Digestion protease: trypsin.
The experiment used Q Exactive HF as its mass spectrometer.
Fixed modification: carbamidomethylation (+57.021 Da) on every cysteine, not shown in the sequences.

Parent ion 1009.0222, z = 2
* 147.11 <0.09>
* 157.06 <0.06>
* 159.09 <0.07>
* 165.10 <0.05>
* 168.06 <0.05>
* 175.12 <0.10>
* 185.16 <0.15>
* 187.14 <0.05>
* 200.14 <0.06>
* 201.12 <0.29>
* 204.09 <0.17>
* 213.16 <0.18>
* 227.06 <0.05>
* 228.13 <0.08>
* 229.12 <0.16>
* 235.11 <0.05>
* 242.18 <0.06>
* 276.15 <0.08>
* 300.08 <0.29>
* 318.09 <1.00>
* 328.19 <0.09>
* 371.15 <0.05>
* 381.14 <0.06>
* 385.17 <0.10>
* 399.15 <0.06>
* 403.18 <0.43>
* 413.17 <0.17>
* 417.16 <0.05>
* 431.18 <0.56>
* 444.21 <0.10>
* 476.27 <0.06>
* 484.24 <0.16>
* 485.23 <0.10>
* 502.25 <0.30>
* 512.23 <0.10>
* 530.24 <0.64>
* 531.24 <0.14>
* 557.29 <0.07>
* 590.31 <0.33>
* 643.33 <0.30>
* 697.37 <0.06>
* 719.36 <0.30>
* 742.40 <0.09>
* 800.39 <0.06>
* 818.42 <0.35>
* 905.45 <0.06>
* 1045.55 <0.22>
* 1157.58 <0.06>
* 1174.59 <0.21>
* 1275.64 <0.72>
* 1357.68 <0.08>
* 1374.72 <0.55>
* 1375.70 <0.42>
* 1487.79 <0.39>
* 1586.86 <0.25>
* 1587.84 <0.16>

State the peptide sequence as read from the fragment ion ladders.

Precursor neutral mass is 2016.030 Da (m/z 1009.0222, charge state 2+).

y-ion series, C-terminus onward, starting at 19.018 (water plus a proton):
y1 147.11: +128.09 = K
y2 276.15: +129.04 = E
y4 476.27: +200.12 = tentatively L/I + S, or T + V, order unknown
y5 590.31: +114.04 = N
y6 719.36: +129.05 = E
y7 818.42: +99.06 = V
y9 1045.55: +227.13 = tentatively A + R, or L/I + N, or Q + V, order unknown
y10 1174.59: +129.04 = E
y11 1275.64: +101.05 = T
y12 1374.72: +99.08 = V
y13 1487.79: +113.07 = L/I
y14 1586.86: +99.07 = V
Delta mass, final y ion to intact peptide (MH+): 430.18 = an open gap

b ladder (N-terminus first), start = proton (1.007):
b? 318.09: +317.08 = an open gap
b? 431.18: +113.09 = L/I
b? 530.24: +99.06 = V
b? 643.33: +113.09 = L/I
b? 742.40: +99.07 = V

The steps fix [317.08]LVLVTE[227.13]VEN[200.12]EK, where a mass stands for residues that they leave open. Leu and Ile weigh the same, so both are written L.

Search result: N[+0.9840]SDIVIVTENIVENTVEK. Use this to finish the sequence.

The gap of 317.08 is N[+0.9840]SD, calculated 317.086.
The gap of 227.13 is NI, calculated 227.127.
The gap of 200.12 is TV, calculated 200.116.
Peptide mass: 2016.026 Da (calculated).

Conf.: almost certain, 98%
Marked peaks:
147.11,y1
185.16,int. IV-CO
200.14,int. NI-CO
201.12,int. VT
213.16,int. IV
228.13,int. NI
229.12,int. DI
276.15,y2
300.08,b3-H2O
318.09,b3
328.19,int. DIV
403.18,a4
413.17,b4-H2O
431.18,b4
444.21,int. VTEN
476.27,y4
502.25,a5
512.23,b5-H2O
530.24,b5
590.31,y5
643.33,b6
719.36,y6
742.40,b7
818.42,y7
1045.55,y9
1174.59,y10
1275.64,y11
1357.68,y12-NH3
1374.72,y12
1487.79,y13
1586.86,y14